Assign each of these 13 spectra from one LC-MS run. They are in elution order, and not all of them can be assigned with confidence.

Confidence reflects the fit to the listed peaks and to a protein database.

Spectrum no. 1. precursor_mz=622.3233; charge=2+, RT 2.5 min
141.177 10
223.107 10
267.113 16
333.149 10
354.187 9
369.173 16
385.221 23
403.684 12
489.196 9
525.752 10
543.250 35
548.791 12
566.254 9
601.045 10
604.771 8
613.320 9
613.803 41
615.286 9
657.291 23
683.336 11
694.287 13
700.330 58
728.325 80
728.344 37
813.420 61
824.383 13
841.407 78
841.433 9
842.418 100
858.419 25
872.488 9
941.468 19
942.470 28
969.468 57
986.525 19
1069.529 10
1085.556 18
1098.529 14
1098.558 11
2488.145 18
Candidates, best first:
* [Carbamidomethyl]-RAEENALQQK [0.30]
* RAE[Carbamidomethyl]ENALQQK [0.15]
* RAEE[Carbamidomethyl]NALQQK [0.15]
These differ only in where the modification sits.
Assigned peaks for the first candidate: {"b4": 543.250, "b5": 657.291, "b6": 728.325, "b7": 841.407, "b8": 969.468, "y8-H2O": 941.468, "b7-NH3": 824.383, "a6": 700.330, "a7": 813.420, "precursor-H2O²⁺": 613.320, "precursor-NH3²⁺": 613.803}

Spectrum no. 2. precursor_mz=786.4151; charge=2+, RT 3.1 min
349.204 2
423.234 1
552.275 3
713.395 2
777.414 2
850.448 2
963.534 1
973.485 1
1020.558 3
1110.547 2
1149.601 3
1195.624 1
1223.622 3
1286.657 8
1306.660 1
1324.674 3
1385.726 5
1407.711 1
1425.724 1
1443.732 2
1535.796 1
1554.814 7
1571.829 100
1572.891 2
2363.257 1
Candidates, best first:
* SVVHEGLHNHLTTK [0.99]
Assigned peaks: {"y3": 349.204, "y6": 713.395, "y7": 850.448, "y8": 963.534, "y9": 1020.558, "y10": 1149.601, "y11": 1286.657, "y12": 1385.726, "b4": 423.234, "b5": 552.275, "b9": 973.485, "b10": 1110.547, "b11": 1223.622, "b12": 1324.674, "b13": 1425.724, "b12-H2O": 1306.660, "b13-H2O": 1407.711, "a11": 1195.624, "precursor-H2O²⁺": 777.414, "precursor": 1571.829}

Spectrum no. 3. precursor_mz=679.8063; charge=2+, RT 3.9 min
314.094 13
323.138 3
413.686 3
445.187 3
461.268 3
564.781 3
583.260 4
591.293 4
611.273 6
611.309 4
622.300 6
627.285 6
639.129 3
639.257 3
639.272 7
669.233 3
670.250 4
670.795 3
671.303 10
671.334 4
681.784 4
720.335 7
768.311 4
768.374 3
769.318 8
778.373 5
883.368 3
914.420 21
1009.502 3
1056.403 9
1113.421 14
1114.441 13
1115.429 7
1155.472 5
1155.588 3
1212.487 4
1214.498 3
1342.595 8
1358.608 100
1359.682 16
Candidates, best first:
* DDTLH[Carbamidomethyl]ETEDVK [0.75]
Assigned peaks: {"y5": 591.293, "y6": 720.335, "y7": 914.420, "y9²⁺": 564.781, "y10²⁺": 622.300, "b4": 445.187, "b5": 639.272, "b6": 768.311, "b9": 1113.421, "b10": 1212.487, "y8-H2O": 1009.502, "b3-H2O": 314.094, "a5": 611.273, "precursor-H2O²⁺": 670.795, "precursor-NH3²⁺": 671.303}

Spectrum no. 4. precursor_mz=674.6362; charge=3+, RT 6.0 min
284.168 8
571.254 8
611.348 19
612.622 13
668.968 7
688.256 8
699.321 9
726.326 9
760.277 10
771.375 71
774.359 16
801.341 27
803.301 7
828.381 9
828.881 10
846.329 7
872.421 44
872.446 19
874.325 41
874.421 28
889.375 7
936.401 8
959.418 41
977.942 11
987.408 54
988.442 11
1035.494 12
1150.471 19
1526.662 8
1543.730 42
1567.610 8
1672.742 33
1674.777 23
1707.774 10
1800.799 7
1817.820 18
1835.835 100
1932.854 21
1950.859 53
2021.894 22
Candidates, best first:
* [Carbamidomethyl]-ADYESHNLYTC[Carbamidomethyl]EVVHK [0.50]
* ADYESH[Carbamidomethyl]NLYTC[Carbamidomethyl]EVVHK [0.10]
* ADYE[Carbamidomethyl]SHNLYTC[Carbamidomethyl]EVVHK [0.05]
* AD[Carbamidomethyl]YESHNLYTC[Carbamidomethyl]EVVHK [0.05]
These differ only in where the modification sits.
Assigned peaks for the first candidate: {"y2": 284.168, "y5": 611.348, "y6": 771.375, "y7": 872.421, "y8": 1035.494, "b6": 760.277, "b7": 874.325, "b8": 987.408, "b9": 1150.471, "a7": 846.329, "a8": 959.418, "precursor": 2021.894}

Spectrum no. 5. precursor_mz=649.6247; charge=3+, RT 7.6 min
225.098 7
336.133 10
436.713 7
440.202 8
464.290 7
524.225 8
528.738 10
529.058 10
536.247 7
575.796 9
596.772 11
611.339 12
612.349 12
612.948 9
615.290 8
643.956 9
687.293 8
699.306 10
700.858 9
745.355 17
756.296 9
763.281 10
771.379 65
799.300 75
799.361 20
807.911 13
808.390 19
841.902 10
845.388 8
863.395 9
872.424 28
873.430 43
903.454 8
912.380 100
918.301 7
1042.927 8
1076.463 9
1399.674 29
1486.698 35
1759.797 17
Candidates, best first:
* ADYES[Dehydrated]HNLYTC[Carbamidomethyl]EVVHK [0.35]
* ADYE[Dehydrated]SHNLYTC[Carbamidomethyl]EVVHK [0.30]
* AD[Dehydrated]YESHNLYTC[Carbamidomethyl]EVVHK [0.25]
These differ only in where the modification sits.
Assigned peaks for the first candidate: {"y5": 611.339, "y6": 771.379, "y7": 872.424, "y7²⁺": 436.713, "y11": 1399.674, "y13²⁺": 799.361, "b7": 799.300, "b8": 912.380, "precursor-NH3³⁺": 643.956}

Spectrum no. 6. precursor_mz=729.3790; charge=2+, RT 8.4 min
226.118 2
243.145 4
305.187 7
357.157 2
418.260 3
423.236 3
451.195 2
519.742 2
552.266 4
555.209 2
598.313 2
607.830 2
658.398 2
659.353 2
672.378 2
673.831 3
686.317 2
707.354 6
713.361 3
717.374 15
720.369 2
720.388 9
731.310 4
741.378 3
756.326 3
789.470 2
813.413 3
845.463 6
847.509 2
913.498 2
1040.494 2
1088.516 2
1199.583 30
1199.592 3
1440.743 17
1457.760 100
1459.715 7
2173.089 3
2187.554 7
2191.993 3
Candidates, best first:
* EQLQNKPSDLGTK [0.55]
Assigned peaks: {"y3": 305.187, "y4": 418.260, "y7": 717.374, "y8": 845.463, "y8²⁺": 423.236, "b6": 741.378, "b9": 1040.494, "precursor-H2O²⁺": 720.369}

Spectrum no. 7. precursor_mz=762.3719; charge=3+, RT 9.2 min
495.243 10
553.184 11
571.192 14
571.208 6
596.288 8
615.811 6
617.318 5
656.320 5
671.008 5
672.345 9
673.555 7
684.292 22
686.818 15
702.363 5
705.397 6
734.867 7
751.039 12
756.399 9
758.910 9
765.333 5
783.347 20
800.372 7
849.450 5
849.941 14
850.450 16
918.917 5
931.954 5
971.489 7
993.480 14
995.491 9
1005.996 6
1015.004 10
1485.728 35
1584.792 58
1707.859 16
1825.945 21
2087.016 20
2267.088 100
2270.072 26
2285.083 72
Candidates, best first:
* QESDQLVLNQHPASDKIEAY [0.90]
Assigned peaks: {"y4": 495.243, "y9": 993.480, "y12²⁺": 686.818, "y13": 1485.728, "y14": 1584.792, "y15²⁺": 849.450, "y16": 1825.945, "b7": 800.372, "y13-NH3²⁺": 734.867, "y18-NH3²⁺": 1005.996, "b5-NH3": 571.192, "b6-NH3": 684.292, "b7-NH3": 783.347, "b19-NH3": 2087.016, "precursor": 2285.083}

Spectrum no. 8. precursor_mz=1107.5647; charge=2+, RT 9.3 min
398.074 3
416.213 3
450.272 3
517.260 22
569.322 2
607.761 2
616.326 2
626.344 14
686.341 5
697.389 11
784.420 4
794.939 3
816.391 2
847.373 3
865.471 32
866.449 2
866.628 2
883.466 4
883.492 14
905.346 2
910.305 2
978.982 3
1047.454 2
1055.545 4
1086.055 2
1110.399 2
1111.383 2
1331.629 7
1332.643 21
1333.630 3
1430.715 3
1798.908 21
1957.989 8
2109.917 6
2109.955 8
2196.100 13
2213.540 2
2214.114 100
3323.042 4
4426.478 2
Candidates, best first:
* [Carbamidomethyl]-TVGTPIASVPGSTNTGTVPGSEK [0.40]
Assigned peaks: {"y5": 517.260, "y6": 616.326, "y14": 1331.629, "y15": 1430.715, "y19": 1798.908, "y21²⁺": 978.982, "b4": 416.213, "b6": 626.344, "b7": 697.389, "b8": 784.420, "b9": 883.492, "b9-H2O": 865.471, "precursor": 2214.114}

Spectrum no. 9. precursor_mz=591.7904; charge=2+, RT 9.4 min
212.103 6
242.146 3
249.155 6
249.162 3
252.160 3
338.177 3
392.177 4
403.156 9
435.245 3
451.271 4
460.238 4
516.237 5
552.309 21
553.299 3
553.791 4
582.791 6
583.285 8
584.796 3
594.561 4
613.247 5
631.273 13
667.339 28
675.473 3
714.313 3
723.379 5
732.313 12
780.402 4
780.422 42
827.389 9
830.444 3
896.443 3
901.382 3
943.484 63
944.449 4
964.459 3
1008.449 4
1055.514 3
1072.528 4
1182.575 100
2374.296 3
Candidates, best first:
* QE[Dehydrated]YLDTLYR [0.65]
Assigned peaks: {"y2": 338.177, "y3": 451.271, "y4": 552.309, "y5": 667.339, "y6": 780.422, "y7": 943.484, "b3": 403.156, "b4": 516.237, "b5": 631.273, "b6": 732.313, "b8": 1008.449, "b5-H2O": 613.247, "b6-H2O": 714.313, "b7-H2O": 827.389, "a2": 212.103, "precursor-H2O²⁺": 582.791, "precursor-NH3²⁺": 583.285, "precursor": 1182.575, "internal YLD": 392.177}

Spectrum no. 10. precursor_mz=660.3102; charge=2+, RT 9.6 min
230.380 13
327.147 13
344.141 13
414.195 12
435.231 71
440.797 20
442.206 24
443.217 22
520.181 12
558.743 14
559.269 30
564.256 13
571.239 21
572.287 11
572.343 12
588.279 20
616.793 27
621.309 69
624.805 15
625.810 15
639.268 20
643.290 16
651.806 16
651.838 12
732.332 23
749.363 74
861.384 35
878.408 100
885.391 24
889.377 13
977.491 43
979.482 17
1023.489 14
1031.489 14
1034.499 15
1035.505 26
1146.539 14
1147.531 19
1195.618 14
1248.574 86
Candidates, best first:
* AMT[Dehydrated]GVEQWPYR [0.90]
Assigned peaks: {"y3": 435.231, "y4": 621.309, "y5": 749.363, "y6": 878.408, "y7": 977.491, "y8": 1034.499, "y9²⁺": 559.269, "y10": 1248.574, "b5": 442.206, "b6": 571.239, "b8": 885.391, "y5-NH3": 732.332, "y6-NH3": 861.384, "precursor-NH3²⁺": 651.806, "internal GVEQ": 414.195}

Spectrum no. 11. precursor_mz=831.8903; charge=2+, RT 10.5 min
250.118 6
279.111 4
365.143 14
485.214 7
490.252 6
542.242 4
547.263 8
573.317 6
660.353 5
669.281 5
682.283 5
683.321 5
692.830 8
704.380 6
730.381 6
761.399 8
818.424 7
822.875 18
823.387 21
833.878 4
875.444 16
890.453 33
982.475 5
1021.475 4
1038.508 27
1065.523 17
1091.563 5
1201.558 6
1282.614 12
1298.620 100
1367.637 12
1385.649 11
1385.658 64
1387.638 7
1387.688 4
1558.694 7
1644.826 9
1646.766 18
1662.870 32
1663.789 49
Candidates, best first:
* NYSPYYNTIDD[Carbamidomethyl]LK [0.20]
* NYSPYYNTID[Carbamidomethyl]DLK [0.20]
These differ only in where the modification sits.
Assigned peaks for the first candidate: {"y4": 547.263, "y5": 660.353, "y6": 761.399, "y7": 875.444, "y8": 1038.508, "y9": 1201.558, "y10": 1298.620, "y11": 1385.658, "b3": 365.143, "y8-NH3": 1021.475, "y11-H2O": 1367.637, "a2": 250.118, "precursor-H2O²⁺": 822.875}

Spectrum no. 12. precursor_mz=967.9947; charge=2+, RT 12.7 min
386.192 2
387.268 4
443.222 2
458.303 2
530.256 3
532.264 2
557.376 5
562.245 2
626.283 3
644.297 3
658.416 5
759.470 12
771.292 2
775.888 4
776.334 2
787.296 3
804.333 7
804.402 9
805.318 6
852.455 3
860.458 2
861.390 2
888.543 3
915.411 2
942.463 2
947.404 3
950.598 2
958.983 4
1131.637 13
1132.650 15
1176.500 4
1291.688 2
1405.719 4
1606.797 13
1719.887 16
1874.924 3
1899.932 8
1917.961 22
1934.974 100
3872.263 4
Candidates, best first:
* [Carbamidomethyl]-GTLGGSNC[Carbamidomethyl]PFQTTVAVLR [0.70]
Assigned peaks: {"y3": 387.268, "y4": 458.303, "y5": 557.376, "y6": 658.416, "y7": 759.470, "y10": 1131.637, "y11": 1291.688, "y12": 1405.719, "y15": 1606.797, "y16": 1719.887, "y16²⁺": 860.458, "b5": 443.222, "b6": 530.256, "b7": 644.297, "b8": 804.333, "b11": 1176.500, "b7-H2O": 626.283, "b8-NH3": 787.296, "a8": 776.334, "precursor-H2O²⁺": 958.983, "precursor": 1934.974, "y10 M+1": 1132.650}

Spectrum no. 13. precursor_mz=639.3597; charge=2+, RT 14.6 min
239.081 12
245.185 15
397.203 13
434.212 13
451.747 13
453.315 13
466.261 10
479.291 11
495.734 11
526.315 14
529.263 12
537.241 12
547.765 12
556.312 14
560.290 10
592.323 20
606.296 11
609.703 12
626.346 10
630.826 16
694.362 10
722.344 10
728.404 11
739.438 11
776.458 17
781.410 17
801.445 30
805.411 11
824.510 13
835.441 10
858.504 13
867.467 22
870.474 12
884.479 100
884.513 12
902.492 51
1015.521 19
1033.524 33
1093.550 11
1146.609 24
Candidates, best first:
* [Carbamidomethyl]-YLEKPITMLL [0.20]
* YLE[Carbamidomethyl]KPITMLL [0.05]
* YLEK[Carbamidomethyl]PITMLL [0.05]
These differ only in where the modification sits.
Assigned peaks for the first candidate: {"y2": 245.185, "b6": 801.445, "b7": 902.492, "b7²⁺": 451.747, "b8": 1033.524, "b9": 1146.609, "b7-H2O": 884.479, "b8-H2O": 1015.521, "internal PITML": 556.312}

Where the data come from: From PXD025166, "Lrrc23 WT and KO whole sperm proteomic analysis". Organism: Mus musculus. Recorded for this sample: material: sperm; genotype: Lrrc23 knockout; extract: urea lysate, trypsin digest. The proteins were cleaved with trypsin. The experiment used timsTOF Pro as its mass spectrometer.